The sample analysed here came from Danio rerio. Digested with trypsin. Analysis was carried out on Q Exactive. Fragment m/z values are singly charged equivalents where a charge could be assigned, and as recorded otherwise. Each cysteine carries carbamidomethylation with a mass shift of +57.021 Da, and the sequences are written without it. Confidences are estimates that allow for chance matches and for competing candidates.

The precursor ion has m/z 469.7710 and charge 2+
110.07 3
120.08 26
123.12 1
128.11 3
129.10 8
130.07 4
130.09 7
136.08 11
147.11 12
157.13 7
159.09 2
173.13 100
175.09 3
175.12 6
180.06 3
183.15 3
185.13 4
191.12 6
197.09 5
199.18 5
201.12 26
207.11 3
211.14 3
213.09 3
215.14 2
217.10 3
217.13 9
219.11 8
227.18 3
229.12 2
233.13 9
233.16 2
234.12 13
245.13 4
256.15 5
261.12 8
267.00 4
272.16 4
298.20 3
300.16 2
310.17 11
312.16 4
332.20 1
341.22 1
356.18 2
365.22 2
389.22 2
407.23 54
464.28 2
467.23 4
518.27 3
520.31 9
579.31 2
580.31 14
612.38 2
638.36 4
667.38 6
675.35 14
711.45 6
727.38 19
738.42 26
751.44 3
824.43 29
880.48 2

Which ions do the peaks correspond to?
147.11	y1
310.17	y2
407.23	y3
520.31	y4
667.38	y5
738.42	y6
201.12	b2
272.16	b3
129.10	y1-H2O
130.09	y1-NH3
389.22	y3-H2O
173.13	a2
157.13	LA-CO internal
183.15	LP-CO internal
185.13	LA internal
191.12	AF-CO internal
211.14	LP internal
219.11	AF internal
233.13	PY-CO internal
261.12	PY internal
332.20	LAF internal
120.08	imm. F
136.08	imm. Y

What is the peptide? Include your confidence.
SLAFLPYK
Est. probability: 99%

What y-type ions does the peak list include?
y1, y2, y3, y4, y5 and y6.

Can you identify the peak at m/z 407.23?
Assignment for m/z 407.23: y3, i.e. the last 3 residues (PYK), charge 1+.